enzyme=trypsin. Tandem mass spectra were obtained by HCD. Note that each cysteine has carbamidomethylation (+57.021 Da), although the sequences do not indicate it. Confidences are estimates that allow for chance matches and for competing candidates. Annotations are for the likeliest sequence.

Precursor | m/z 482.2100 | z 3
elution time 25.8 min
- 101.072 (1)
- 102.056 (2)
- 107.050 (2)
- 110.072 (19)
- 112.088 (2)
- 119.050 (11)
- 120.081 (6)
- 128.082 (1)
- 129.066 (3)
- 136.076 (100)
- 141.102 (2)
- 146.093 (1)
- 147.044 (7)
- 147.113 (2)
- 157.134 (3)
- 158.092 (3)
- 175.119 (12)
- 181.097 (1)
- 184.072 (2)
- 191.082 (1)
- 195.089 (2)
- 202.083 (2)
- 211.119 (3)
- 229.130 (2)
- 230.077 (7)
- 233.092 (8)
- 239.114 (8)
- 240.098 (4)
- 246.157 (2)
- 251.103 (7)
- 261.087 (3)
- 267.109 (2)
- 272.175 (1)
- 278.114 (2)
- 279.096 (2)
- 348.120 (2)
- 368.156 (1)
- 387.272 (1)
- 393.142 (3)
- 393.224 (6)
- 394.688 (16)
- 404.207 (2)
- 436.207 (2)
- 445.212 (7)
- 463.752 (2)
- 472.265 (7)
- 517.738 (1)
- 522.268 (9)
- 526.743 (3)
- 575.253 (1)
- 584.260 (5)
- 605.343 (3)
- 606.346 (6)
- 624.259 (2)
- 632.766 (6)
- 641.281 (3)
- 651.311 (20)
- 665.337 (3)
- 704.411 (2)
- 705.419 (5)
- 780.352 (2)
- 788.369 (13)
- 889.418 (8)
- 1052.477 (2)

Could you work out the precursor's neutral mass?
The calculation (m/z − 1.00728) × 3 returns 1443.608 Da.

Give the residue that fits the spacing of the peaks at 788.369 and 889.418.
The spacing of 101.049 matches threonine (T), whose residue mass is 101.048.

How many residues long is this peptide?
The peptide has 11 residues.

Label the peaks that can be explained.
175.12 -> y1, 246.16 -> y2, 393.22 -> y3, 522.27 -> y4, 651.31 -> y5, 788.37 -> y6, 394.69 -> y6 2+, 889.42 -> y7, 445.21 -> y7 2+, 1052.48 -> y8, 526.74 -> y8 2+, 584.26 -> y9 2+, 641.28 -> y10 2+, 278.11 -> b2, 393.14 -> b3, 158.09 -> y1-NH3, 229.13 -> y2-NH3, 436.21 -> y7-H2O 2+, 517.74 -> y8-H2O 2+, 575.25 -> y9-H2O 2+, 632.77 -> y10-NH3 2+, 261.09 -> b2-NH3, 202.08 -> int ND-CO, 211.12 -> int TH-CO, 230.08 -> int ND, 239.11 -> int TH, 251.10 -> int DY-CO, 267.11 -> int HE, 279.10 -> int DY, 368.16 -> int THE, 102.06 -> imm. E, 110.07 -> imm. H, 112.09 -> imm. R-NH3, 120.08 -> imm. F, 136.08 -> imm. Y

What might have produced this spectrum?
YNDYTHEEFAR [99%]